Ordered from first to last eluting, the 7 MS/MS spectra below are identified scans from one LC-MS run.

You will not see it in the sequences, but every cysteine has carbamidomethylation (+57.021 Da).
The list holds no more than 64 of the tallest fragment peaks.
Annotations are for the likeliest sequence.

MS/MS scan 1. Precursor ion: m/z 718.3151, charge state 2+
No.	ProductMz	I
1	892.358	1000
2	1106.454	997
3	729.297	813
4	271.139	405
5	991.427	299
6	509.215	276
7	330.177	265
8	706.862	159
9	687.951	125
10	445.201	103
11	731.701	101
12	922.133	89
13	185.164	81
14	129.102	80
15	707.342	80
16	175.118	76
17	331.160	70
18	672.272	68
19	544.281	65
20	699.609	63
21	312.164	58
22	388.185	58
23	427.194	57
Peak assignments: y7 (892.358), y9 (1106.454), y6 (729.297), y8 (991.427), y4 (509.215), b2 (330.177), b3 (445.201), b5 (707.342), y1 (175.118), y5 (672.272), b4 (544.281), b2-H2O (312.164), b3-H2O (427.194)
Likeliest peptide: SK(gg)DVYGYSSCR, 99%

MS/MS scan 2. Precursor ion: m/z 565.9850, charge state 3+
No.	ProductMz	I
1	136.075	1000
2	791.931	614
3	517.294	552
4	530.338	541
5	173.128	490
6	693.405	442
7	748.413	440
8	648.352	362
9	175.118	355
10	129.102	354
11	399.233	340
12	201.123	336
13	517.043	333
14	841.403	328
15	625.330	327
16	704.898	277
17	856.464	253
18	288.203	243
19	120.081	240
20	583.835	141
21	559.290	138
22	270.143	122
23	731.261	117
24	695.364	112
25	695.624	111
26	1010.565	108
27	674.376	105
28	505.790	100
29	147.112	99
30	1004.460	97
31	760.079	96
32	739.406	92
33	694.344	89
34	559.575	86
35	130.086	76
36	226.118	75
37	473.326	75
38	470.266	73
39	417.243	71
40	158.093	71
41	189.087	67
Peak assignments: y14²⁺ (791.931), a2 (173.128), y13²⁺ (748.413), y11²⁺ (648.352), y1-H2O (129.102), y4-H2O (399.233), b2 (201.123), y12²⁺ (704.898), y10²⁺ (583.835), b3-H2O (270.143), y8 (1010.565), y8²⁺ (505.790), y1 (147.112), y13-H2O²⁺ (739.406), y1-NH3 (130.086), y12³⁺ (470.266), y4 (417.243)
Likeliest peptide: LSSLEGVHTK(gg)LGNVK, 99%

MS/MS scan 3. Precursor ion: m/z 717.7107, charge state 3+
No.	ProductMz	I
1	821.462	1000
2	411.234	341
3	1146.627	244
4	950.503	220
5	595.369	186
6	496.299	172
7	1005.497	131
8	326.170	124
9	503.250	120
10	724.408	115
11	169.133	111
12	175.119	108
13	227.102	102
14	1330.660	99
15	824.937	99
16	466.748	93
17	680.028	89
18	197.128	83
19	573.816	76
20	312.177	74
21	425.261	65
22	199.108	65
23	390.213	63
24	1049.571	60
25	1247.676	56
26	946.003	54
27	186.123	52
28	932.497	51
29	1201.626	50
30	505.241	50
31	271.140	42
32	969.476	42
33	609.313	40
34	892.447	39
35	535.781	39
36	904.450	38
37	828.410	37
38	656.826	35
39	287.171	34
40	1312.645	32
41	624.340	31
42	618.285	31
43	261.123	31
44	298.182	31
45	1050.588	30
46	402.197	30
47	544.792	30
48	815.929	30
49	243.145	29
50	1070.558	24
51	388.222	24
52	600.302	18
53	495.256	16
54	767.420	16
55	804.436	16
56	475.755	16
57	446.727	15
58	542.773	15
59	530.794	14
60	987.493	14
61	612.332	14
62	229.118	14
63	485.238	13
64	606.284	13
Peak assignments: y7 (821.462), y7²⁺ (411.234), y10 (1146.627), y8 (950.503), y5 (595.369), y4 (496.299), b8 (1005.497), int(PVE) (326.170), b8²⁺ (503.250), y6 (724.408), int(PV-CO) (169.133), y1 (175.119), int(EP) (227.102), b11 (1330.660), y15²⁺ (824.937), y8-H2O²⁺ (466.748), y17³⁺ (680.028), int(PV) (197.128), y10²⁺ (573.816), y2 (312.177), y3 (425.261), int(TP) (199.108), int(FK(gg)) (390.213), y9 (1049.571), y11 (1247.676), y16²⁺ (946.003), int(GK) (186.123), y8-H2O (932.497), b10 (1201.626), int(FK(gg)D) (505.241), b7 (904.450), b14²⁺ (828.410), b11-H2O²⁺ (656.826), int(TGK) (287.171), b11-H2O (1312.645), y11²⁺ (624.340), b4 (618.285), b2 (261.123), int(DTGK) (402.197), y15-H2O²⁺ (815.929), y14²⁺ (767.420), y7-NH3 (804.436), y8²⁺ (475.755), b9-H2O²⁺ (542.773), b8-H2O (987.493), int(VE) (229.118), int(FK(gg)DT) (606.284)
Likeliest peptide: (ac)-AFK(gg)DTGKTPVEPEVAIHR, 99%

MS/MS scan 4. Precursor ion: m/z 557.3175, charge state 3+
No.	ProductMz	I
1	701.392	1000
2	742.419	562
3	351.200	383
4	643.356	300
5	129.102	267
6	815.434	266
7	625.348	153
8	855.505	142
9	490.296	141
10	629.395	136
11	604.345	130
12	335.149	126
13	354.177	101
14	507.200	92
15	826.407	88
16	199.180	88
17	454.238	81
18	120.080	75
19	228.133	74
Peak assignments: y5 (701.392), b7 (742.419), y5²⁺ (351.200), b6 (643.356), y1-H2O (129.102), y6 (815.434), b6-H2O (625.348), b8 (855.505), y3 (490.296), y4 (604.345), int(PNK(gg)) (454.238), int(LN) (228.133)
Likeliest peptide: KAWGISVLNPNK(gg)TK, 85%; alternatively KAWGISVLNPNKTK(gg), 5%

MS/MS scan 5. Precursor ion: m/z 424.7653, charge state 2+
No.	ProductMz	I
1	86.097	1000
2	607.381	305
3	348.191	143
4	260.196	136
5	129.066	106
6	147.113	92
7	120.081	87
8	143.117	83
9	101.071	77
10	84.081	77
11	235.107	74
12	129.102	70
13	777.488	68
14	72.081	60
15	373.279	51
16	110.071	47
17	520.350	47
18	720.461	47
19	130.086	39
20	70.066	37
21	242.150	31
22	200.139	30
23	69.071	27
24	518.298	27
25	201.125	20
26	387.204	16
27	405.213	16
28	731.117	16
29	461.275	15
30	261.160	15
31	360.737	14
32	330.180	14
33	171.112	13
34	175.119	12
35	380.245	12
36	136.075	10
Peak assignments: Imm-L/I (86.097), y5 (607.381), int(ISF) (348.191), y2 (260.196), b2 (129.066), y1 (147.113), Imm-F (120.081), int(GI-CO) (143.117), a2 (101.071), Imm-K-NH3 (84.081), int(SF) (235.107), y1-H2O (129.102), y7 (777.488), y3 (373.279), y4 (520.350), y6 (720.461), y1-NH3 (130.086), b3 (242.150), int(IS) (201.125), int(GISF) (405.213), int(ISFI) (461.275), int(FI) (261.160), y6²⁺ (360.737), int(ISF-H2O) (330.180), int(GI) (171.112), y7-H2O²⁺ (380.245)
Likeliest peptide: AGISFIIK, 99%

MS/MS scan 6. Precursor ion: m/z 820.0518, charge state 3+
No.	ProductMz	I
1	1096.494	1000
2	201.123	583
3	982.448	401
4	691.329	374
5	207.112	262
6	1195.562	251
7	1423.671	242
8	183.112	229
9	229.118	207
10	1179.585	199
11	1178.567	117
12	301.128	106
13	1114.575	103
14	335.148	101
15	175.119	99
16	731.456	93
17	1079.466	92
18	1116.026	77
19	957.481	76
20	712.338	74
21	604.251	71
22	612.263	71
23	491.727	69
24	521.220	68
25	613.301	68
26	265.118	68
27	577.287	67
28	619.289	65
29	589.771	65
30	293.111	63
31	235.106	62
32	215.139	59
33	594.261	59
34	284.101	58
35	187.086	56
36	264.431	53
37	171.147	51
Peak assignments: y7 (1096.494), a2 (201.123), y6 (982.448), y4 (691.329), y8 (1195.562), y10 (1423.671), b2 (229.118), int(WN) (301.128), y2 (335.148), y1 (175.119), y7-NH3 (1079.466), y10²⁺ (712.338), y6²⁺ (491.727), int(YELD) (521.220), int(TY) (265.118), y3 (577.287), y8-NH3²⁺ (589.771), int(YE) (293.111)
Likeliest peptide: EVWNTYELDLVNYQNK(gg)CR, 99%

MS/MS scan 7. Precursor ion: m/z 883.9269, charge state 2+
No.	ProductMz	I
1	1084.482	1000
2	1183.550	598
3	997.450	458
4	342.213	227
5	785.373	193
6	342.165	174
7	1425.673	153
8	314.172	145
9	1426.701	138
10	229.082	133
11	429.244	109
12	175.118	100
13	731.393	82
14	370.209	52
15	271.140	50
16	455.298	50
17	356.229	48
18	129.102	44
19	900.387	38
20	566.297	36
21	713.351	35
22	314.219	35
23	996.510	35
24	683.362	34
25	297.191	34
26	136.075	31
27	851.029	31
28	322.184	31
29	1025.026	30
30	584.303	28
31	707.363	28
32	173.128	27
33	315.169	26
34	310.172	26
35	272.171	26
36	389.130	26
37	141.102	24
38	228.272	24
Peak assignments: y8 (1084.482), y9 (1183.550), y7 (997.450), int(K(gg)V) (342.213), y5 (785.373), b3 (342.165), y10 (1425.673), a3 (314.172), b2 (229.082), int(K(gg)VS) (429.244), y1 (175.118), int(IK(gg)V) (455.298), int(IK(gg)) (356.229), b4-H2O (566.297), y10²⁺ (713.351), int(K(gg)V-CO) (314.219), Imm-Y (136.075), y2 (322.184), b4 (584.303)
Likeliest peptide: (ac)-GEIK(gg)VSPDYNWFR, 99%

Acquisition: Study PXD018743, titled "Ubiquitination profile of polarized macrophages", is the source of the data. The sample is from Mus musculus. The study profiles protein ubiquitination in mouse macrophages polarized by different stimuli. Macrophages treated with PBS (control), LPS (pro-inflammatory) or IL-4 (alternative stimulation) were subjected to ubiquitin-remnant (K-ε-GG) peptide enrichment and label-free LC-MS/MS, one run per condition. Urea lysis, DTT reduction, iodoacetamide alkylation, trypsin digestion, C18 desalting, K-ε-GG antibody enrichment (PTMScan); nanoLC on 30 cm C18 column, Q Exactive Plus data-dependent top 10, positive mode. Digest: trypsin. Acquired with HCD fragmentation.